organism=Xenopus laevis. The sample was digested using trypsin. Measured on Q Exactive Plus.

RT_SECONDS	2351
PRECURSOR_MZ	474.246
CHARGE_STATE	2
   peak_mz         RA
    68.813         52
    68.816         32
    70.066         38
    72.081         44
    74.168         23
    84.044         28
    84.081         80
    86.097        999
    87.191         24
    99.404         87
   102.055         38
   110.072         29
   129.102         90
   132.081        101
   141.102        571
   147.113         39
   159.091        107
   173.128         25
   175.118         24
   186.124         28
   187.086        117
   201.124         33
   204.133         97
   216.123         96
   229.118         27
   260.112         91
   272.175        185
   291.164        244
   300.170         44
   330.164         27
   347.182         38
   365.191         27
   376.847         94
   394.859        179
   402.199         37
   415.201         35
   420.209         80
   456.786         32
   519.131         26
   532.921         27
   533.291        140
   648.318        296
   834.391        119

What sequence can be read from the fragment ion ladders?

The 2+ precursor at m/z 474.246 corresponds to a neutral mass of 946.477 Da.

Stepping through the y ions from the C-terminus, beginning from water plus a proton (19.018):
y1 147.113: +128.095 = K
y2 204.133: +57.020 = G
y3 291.164: +87.031 = S
y4 420.209: +129.045 = E
y5 533.291: +113.082 = L/I
y6 648.318: +115.027 = D
y7 834.391: +186.073 = W
MH+ minus the last y ion: 113.09 = L/I

The b ions, taken from the N-terminus, build up from a proton (1.007):
b2 300.170: +299.163 = possibly L/I + W (order not shown)
b3 415.201: +115.031 = D

Matched to LWDLESGK, 946.476 Da calc. Note that the steps do not separate L from I.

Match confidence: very strong
Explained peaks: Imm-E-H2O 84.044; Imm-K-NH3 84.081; Imm-L/I 86.097; Imm-E 102.055; y1-H2O+ 129.102; y1+ 147.113; Imm-W 159.091; y2-H2O+ 186.124; int. DL-CO 201.124; y2+ 204.133; int. DL 229.118; a2+ 272.175; y3+ 291.164; b2+ 300.170; int. LES 330.164; y4-H2O+ 402.199; b3+ 415.201; y4+ 420.209; y5+ 533.291; y6+ 648.318; y7+ 834.391